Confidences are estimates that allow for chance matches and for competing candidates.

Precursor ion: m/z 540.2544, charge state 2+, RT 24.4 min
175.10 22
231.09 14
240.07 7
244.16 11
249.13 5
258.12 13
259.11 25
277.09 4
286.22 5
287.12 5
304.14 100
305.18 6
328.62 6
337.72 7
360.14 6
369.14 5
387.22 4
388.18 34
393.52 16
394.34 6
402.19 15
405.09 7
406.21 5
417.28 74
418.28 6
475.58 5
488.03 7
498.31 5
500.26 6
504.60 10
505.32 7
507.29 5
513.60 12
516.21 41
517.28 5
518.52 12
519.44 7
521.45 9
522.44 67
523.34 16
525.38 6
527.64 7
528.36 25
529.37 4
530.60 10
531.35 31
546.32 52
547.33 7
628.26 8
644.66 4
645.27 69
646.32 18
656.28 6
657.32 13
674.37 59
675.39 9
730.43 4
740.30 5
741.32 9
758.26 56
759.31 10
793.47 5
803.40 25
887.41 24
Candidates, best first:
1) SSDPEFIER, 0.90
2) MGDMVGTAAAR, 0.05
The fragments do not clearly separate these candidates.
Mods: none
Calculated mass: 1078.4931 Da
Mass error: +1.1 ppm
Backbone bonds with an ion: 4 of 8
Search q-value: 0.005
Protein match: Serine/threonine-protein kinase PknA (pknA, P9WI83)
Location: 49-57
Peptide ends: one end was not made by the enzyme
Identified fragments for the leading candidate:
mz,ion
175.10,b2 or y1
286.22,y2-H2O
287.12,y2-NH3
304.14,y2
369.14,b4-H2O
387.22,b4
417.28,y3
418.28,y3 isotope
516.21,b5
517.28,b5 isotope
531.35,p-H2O++
645.27,b6-H2O
646.32,b6-H2O isotope
758.26,b7-H2O
759.31,b7-H2O isotope
887.41,b8-H2O or y7-H2O

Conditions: Organism: Mycobacterium tuberculosis variant bovis BCG. Conditions of this sample: strain: BCG; material: membrane vesicles; extract: SDS-PAGE in-gel tryptic digest. Digestion: trypsin. MS used: LTQ Orbitrap Velos Pro. MS2 resolution: low (0.5 m/z tolerance).